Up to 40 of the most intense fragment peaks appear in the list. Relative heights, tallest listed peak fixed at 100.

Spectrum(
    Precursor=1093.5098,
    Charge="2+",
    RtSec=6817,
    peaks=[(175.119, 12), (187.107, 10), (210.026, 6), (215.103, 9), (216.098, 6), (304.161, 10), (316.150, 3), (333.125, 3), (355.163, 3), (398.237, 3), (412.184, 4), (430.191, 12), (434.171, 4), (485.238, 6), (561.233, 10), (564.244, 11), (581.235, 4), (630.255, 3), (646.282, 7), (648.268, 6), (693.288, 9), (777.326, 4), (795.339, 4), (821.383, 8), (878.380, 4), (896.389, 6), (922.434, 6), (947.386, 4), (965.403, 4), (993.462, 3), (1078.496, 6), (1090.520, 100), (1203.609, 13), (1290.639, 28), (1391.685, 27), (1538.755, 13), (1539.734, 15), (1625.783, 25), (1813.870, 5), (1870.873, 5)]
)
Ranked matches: {"DVTGGMSFTSLPATKEMEER": 0.99}
PTMs: none; Calculated monoisotopic mass: 2185.0031 Da; Mass error: +0.9 ppm; Share of listed intensity explained: 88%; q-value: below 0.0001; Organism: Leishmania tarentolae; Observed mass: 2185.005 Da; Stretches of unproven order: D1-V2, M17-E18
Assigned peaks: 1090.52 is y9, 1290.64 is y11, 1391.69 is y12, 1625.78 is y14, 1538.76 is y13, 1203.61 is y10, 175.12 is y1, 430.19 is b5, 564.24 is y4, 561.23 is b6, 304.16 is y2, 187.11 is a2, 215.10 is b2, 693.29 is y5, 821.38 is y6, 648.27 is b7, 896.39 is b9, 216.10 is TGG internal, 922.43 is y7, 1078.50 is b11-H2O, 1870.87 is y17, 1813.87 is y16, 412.18 is b5-H2O, 965.40 is b10-H2O, 777.33 is b8-H2O, 878.38 is b9-H2O, 795.34 is b8, 355.16 is b4-H2O, 993.46 is y8, 630.26 is b7-H2O, 316.15 is b3, 333.13 is GGMS internal

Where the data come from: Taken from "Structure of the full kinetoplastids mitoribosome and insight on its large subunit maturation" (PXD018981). Organisms in this study: Leishmania tarentolae and Trypanosoma cruzi cruzi. Proteolysis: trypsin. Acquired on Q Exactive with HCD.